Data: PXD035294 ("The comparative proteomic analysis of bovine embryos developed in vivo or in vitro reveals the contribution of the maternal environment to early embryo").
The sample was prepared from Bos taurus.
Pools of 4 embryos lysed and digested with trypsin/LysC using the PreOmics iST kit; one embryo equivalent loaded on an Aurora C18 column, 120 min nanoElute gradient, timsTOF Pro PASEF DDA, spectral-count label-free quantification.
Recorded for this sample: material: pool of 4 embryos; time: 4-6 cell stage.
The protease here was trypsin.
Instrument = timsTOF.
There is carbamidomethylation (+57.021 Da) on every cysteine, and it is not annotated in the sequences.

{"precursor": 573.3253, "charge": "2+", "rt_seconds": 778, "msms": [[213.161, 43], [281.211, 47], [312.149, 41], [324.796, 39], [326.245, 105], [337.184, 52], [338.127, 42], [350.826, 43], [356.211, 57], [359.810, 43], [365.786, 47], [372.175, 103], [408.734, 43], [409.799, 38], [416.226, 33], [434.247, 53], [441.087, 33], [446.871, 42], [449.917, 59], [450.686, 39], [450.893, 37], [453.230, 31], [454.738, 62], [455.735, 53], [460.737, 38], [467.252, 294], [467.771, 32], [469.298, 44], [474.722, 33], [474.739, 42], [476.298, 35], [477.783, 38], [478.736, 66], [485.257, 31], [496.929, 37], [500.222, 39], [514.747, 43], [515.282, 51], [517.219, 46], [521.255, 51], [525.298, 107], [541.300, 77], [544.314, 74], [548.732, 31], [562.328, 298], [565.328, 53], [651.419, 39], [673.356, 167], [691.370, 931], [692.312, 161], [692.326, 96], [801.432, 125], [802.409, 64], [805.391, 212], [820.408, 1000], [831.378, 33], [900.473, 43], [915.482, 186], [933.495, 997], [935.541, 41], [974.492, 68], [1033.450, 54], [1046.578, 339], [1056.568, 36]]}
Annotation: 562.328 (y5); 691.370 (y6 +E); 820.408 (y7 +E); 933.495 (y8 +L); 467.252 (y8^2); 1046.578 (y9 +L); 213.161 (b2 +VL); 326.245 (b3 +L); 544.314 (y5-H2O); 673.356 (y6-H2O); 337.184 (y6-H2O^2); 802.409 (y7-H2O); 915.482 (y8-H2O); 515.282 (y9-NH3^2); 372.175 (int LEE); 416.226 (int STAR); 485.257 (int LLEE)
Peptide call: VLLEESTARK (very high)
PTMs: none
Mass error: -8.0 ppm
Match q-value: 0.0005
Source protein: Ubiquitin-like protein 4A (UBL4A, Q3SZ34)
Location: 77-86
Measured neutral mass: 1144.636 Da